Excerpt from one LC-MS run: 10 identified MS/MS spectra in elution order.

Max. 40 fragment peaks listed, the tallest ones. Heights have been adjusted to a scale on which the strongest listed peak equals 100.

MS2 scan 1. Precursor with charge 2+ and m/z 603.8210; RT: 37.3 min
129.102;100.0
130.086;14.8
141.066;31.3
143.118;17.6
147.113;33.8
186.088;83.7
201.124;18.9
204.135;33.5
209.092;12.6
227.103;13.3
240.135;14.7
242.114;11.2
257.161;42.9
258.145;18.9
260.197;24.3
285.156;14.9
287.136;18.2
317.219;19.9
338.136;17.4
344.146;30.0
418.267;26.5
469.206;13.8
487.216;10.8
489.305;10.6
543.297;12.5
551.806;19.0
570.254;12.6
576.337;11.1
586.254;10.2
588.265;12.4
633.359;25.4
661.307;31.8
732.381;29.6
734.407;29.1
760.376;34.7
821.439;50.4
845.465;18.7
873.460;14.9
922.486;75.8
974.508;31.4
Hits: {"GGAVTSTGSATIGK": "almost certain, 99%"}
Theoretical neutral mass: 1205.6252 Da
Identified fragments:
129.102: y1-H2O
130.086: y1-NH3
147.113: y1
186.088: b3
201.124: internal VT
204.135: y2
257.161: a4
285.156: b4
317.219: y3
418.267: y4
489.305: y5
576.337: y6
633.359: y7
734.407: y8
821.439: y9
922.486: y10

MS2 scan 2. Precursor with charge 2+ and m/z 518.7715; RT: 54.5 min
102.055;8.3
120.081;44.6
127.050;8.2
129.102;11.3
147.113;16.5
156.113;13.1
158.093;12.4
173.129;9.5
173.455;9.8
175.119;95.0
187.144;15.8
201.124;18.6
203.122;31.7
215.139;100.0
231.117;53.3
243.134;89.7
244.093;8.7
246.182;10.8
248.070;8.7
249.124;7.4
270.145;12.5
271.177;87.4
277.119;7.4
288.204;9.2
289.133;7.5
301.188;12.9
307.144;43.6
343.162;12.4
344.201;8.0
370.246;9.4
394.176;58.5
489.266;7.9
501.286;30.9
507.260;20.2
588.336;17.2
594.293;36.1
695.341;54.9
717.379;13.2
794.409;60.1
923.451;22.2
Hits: {"IEVTSLSC[+57.0215]K": "almost certain, 99%"}
Theoretical neutral mass: 1035.5270 Da
Identified fragments:
102.055: imm E
129.102: y1-H2O
147.113: y1
173.129: internal VT-CO
201.124: internal VT
215.139: a2
243.134: b2
248.070: internal SC[+57.0215]
289.133: y5-NH3^2
307.144: y2
394.176: y3
507.260: y4
594.293: y5
695.341: y6
794.409: y7
923.451: y8

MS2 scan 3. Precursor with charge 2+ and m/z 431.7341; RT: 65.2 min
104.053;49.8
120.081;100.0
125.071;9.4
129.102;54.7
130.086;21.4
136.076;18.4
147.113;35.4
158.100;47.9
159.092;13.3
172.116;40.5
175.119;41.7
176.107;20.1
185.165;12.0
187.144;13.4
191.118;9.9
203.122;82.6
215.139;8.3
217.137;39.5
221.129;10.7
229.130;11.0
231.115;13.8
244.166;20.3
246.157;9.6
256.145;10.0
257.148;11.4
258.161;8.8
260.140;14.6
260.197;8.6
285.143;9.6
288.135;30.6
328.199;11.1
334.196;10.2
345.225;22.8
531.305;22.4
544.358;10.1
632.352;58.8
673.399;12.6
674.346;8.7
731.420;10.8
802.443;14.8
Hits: {"MVTWVAR": "almost certain, 99%"}
Theoretical neutral mass: 861.4531 Da
Identified fragments:
104.053: imm M
159.092: imm W
175.119: y1
203.122: a2
229.130: y2-NH3
231.115: b2
246.157: y2
328.199: y3-NH3
345.225: y3
531.305: y4
632.352: y5
731.420: y6

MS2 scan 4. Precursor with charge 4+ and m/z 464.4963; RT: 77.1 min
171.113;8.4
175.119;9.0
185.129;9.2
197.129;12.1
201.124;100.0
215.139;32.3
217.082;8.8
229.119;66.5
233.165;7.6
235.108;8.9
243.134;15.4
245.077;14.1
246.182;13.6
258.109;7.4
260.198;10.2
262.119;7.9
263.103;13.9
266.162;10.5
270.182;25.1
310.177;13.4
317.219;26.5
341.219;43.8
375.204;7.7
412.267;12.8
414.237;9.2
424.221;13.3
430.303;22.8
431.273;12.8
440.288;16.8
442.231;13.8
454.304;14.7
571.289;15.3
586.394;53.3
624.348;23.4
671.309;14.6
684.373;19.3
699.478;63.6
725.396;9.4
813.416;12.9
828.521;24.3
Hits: {"IAAEGLIFDEATPDHKK": "highly likely, 90%"}
Theoretical neutral mass: 1853.9523 Da
Identified fragments:
185.129: b2
412.267: y3
414.237: a5
424.221: b5-H2O
442.231: b5
624.348: y5
725.396: y6
Likely co-fragmented peptide: VEIGVIAVK [z=2] - b2 229.119, y2 246.182, y3 317.219, y4 430.303, y6 586.394, y7 699.478, y8 828.521

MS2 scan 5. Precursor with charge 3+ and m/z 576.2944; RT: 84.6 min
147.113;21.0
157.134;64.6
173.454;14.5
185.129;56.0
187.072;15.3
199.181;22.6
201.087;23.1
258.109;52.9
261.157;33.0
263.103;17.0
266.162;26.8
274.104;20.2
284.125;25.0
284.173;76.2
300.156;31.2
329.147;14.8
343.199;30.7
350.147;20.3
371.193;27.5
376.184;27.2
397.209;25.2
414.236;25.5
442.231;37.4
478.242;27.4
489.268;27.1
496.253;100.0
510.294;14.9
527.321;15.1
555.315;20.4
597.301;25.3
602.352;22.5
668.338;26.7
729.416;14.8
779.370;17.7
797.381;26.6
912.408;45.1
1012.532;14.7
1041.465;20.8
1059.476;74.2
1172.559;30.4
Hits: {"IAAEGLIFDEATPDHK": "almost certain, 99%"}
Theoretical neutral mass: 1725.8574 Da
Identified fragments:
147.113: y1
157.134: a2
185.129: b2
187.072: internal EG
201.087: internal AE
258.109: internal AEG
263.103: internal FD
266.162: y2-H2O
284.173: y2
300.156: internal EGL
329.147: internal AAEG
350.147: internal PDH
371.193: internal AEGL
376.184: internal IFD
414.236: a5
442.231: b5
478.242: y4-H2O
489.268: internal LIFD
496.253: y4
527.321: a6
555.315: b6
597.301: y5
668.338: y6
779.370: y7-H2O
797.381: y7
912.408: y8
1041.465: y9-H2O
1059.476: y9
1172.559: y10

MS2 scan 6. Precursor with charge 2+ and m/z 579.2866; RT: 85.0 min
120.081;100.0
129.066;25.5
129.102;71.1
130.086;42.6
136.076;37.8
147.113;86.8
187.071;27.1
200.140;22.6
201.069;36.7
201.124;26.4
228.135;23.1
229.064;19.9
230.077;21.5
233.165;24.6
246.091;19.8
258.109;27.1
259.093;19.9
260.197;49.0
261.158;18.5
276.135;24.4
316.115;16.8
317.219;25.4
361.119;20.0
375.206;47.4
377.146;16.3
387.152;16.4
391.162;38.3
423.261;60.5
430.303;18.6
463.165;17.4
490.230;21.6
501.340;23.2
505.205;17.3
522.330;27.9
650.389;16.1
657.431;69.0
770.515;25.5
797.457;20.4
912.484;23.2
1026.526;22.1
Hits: {"MNDFQVYLK": "almost certain, 99%"}
Theoretical neutral mass: 1156.5587 Da
Identified fragments:
120.081: imm F
129.102: y1-H2O
130.086: y1-NH3
136.076: imm Y
147.113: y1
200.140: internal QV-CO
228.135: internal QV
229.064: b2-NH3
230.077: internal ND
246.091: b2
260.197: y2
276.135: internal FQ
361.119: b3
375.206: internal FQV
377.146: internal NDF
391.162: internal DFQ
423.261: y3
490.230: internal DFQV
505.205: internal NDFQ
522.330: y4
650.389: y5
797.457: y6
912.484: y7
1026.526: y8
Likely co-fragmented peptide: AGEEIGVALGIK [z=2] - b2 129.066, b3 258.109, y3 317.219, b4 387.152, y4 430.303, y5 501.340, y7 657.431, y8 770.515

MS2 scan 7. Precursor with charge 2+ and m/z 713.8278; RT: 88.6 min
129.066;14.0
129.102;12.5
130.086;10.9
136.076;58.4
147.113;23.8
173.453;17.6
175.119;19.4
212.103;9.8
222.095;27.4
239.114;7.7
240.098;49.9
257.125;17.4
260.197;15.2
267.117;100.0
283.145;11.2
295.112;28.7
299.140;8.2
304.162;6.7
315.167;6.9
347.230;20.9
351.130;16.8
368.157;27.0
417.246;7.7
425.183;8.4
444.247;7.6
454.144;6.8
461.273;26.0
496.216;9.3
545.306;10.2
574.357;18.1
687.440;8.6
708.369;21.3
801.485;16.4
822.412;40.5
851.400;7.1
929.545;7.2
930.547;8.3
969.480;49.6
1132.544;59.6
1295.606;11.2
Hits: {"MYYFNYQIER": "almost certain, 99%"}
Theoretical neutral mass: 1425.6387 Da
Identified fragments:
136.076: imm Y
175.119: y1
267.117: a2
295.112: b2
304.162: y2
417.246: y3
425.183: internal YFN
545.306: y4
708.369: y5
822.412: y6
969.480: y7
1132.544: y8
1295.606: y9

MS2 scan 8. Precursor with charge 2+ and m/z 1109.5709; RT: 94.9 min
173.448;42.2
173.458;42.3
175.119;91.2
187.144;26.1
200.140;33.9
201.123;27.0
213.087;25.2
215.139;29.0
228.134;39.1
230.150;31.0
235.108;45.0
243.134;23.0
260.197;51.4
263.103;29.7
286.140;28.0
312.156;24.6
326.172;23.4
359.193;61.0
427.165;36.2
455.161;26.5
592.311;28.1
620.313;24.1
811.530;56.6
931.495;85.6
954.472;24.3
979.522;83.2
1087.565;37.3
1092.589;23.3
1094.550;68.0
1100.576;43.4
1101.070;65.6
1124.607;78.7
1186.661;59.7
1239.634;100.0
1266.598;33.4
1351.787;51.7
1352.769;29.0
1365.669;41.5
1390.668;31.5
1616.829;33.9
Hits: {"AIGDRVQIVGDDLFVTNTER": "highly likely, 90%"}
Theoretical neutral mass: 2217.1390 Da
Identified fragments:
175.119: y1
200.140: internal VQ-CO
201.123: internal VT
228.134: internal VQ
286.140: internal IGD
931.495: y16^2
979.522: y8
1094.550: y9
1100.576: prec-H2O^2
1101.070: prec-NH3^2
1124.607: b11
1239.634: b12
1266.598: y11
1365.669: y12

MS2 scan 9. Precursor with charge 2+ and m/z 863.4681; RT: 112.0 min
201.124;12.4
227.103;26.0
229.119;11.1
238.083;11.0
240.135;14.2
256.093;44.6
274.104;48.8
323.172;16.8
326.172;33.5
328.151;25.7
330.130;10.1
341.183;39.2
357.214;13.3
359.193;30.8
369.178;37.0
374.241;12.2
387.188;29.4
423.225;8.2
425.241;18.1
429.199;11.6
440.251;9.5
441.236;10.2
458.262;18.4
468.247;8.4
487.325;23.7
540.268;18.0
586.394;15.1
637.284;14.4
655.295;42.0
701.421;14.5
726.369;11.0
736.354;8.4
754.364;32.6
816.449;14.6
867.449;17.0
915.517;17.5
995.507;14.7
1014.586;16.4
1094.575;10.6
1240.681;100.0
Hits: {"EGSLVPEVVDDVIQVK": "almost certain, 99%"}
Theoretical neutral mass: 1724.9196 Da
Identified fragments:
201.124: internal SL
227.103: internal PE
229.119: internal EV
256.093: b3-H2O
274.104: b3
326.172: internal VPE
330.130: internal VDD
357.214: y3-NH3
359.193: a4
369.178: b4-H2O
374.241: y3
387.188: b4
425.241: internal VPEV
429.199: internal VVDD
458.262: y8^2
468.247: b5-H2O
487.325: y4
540.268: internal PEVVD
586.394: y5
655.295: internal PEVVDD
701.421: y6
816.449: y7
915.517: y8
1014.586: y9
1240.681: y11

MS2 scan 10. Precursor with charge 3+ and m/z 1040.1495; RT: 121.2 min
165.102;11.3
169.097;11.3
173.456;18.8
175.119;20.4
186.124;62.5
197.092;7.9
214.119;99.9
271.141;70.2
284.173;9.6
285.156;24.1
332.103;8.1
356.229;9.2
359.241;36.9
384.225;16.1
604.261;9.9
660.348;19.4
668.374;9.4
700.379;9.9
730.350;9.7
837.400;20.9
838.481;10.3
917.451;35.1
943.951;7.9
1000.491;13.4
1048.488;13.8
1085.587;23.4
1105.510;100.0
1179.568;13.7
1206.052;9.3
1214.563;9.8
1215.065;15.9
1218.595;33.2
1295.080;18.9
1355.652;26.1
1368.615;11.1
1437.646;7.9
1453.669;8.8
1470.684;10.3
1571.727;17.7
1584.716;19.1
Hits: {"NVGLFC[+57.0215]GNEELNSLTDHIGMGAEWDLAR": "almost certain, 99%"}
Theoretical neutral mass: 3117.4284 Da
Identified fragments:
175.119: y1
186.124: a2
197.092: b2-NH3
214.119: b2
271.141: b3
332.103: internal C[+57.0215]GN
356.229: a4
359.241: y3
384.225: b4
660.348: y5
917.451: y8
1048.488: y9
1105.510: y10
1206.052: y22-NH3^2
1214.563: y22^2
1215.065: y22^2 13C
1218.595: y11
1355.652: y12
1470.684: y13
1571.727: y14

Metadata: The analysed material came from Fusobacterium nucleatum subsp. nucleatum ATCC 23726. The sample: strain: ATCC 23726; material: cells; genome: NZ_CP028109.1. Digestion of the proteins employed trypsin. Fragment spectra were generated by HCD and measured on Orbitrap Fusion.